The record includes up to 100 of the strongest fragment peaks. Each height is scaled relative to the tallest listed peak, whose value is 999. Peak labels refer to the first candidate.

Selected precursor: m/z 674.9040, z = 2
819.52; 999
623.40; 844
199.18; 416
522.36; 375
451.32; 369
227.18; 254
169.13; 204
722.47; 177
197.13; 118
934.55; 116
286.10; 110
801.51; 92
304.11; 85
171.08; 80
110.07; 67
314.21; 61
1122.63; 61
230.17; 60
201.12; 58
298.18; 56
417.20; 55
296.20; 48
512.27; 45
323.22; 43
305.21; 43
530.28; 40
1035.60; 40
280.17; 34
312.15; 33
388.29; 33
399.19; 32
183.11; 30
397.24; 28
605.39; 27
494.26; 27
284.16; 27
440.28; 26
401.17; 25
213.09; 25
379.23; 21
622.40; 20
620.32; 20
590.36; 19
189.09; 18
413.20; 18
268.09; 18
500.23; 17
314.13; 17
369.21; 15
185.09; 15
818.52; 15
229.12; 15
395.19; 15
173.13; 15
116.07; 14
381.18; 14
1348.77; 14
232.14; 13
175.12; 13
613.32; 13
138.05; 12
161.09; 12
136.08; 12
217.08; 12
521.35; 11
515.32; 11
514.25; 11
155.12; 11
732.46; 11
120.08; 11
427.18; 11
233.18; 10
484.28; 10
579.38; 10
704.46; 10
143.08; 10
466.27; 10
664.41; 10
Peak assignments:
451.32,y1
522.36,y2
623.40,y3
722.47,y4
819.52,y5
934.55,y6
1035.60,y7
1122.63,y8
227.18,b2
314.21,b3
530.28,b5
605.39,y3-H2O
704.46,y4-H2O
801.51,y5-H2O
296.20,b3-H2O
397.24,b4-H2O
512.27,b5-H2O
199.18,a2
161.09,int. ST-CO
169.13,int. PV-CO
171.08,int. ST-H2O
173.13,int. LS-CO
183.11,int. LS-H2O
185.09,int. DP-CO
189.09,int. ST
197.13,int. PV
201.12,int. LS
213.09,int. DP
217.08,int. TD
280.17,int. PVT-H2O
286.10,int. STD-H2O
298.18,int. PVT
304.11,int. STD
312.15,int. DPV
314.13,int. TDP
369.21,int. PVTA
401.17,int. STDP
413.20,int. TDPV
417.20,int. LSTD
305.21,cleaved tag
Candidates:
#1 LLSTDPVTAK[TMTpro]: secure
Calculated monoisotopic mass: 1347.7934 Da | Bond coverage: 8 of 9 | Organism: Rattus norvegicus | Observed mass: 1347.793 Da | Residues whose order the peaks leave open: none

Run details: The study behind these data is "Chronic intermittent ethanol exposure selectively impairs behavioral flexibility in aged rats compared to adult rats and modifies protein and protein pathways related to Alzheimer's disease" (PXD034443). The sample analysed here came from Rattus norvegicus. Conditions of this sample: material: hippocampus; time: young adult (8 weeks old at start); tmt mix: ethanol gavage and water gavage rats; fraction: 24. Protease: trypsin. Measurements were performed with Q Exactive HF as the instrument.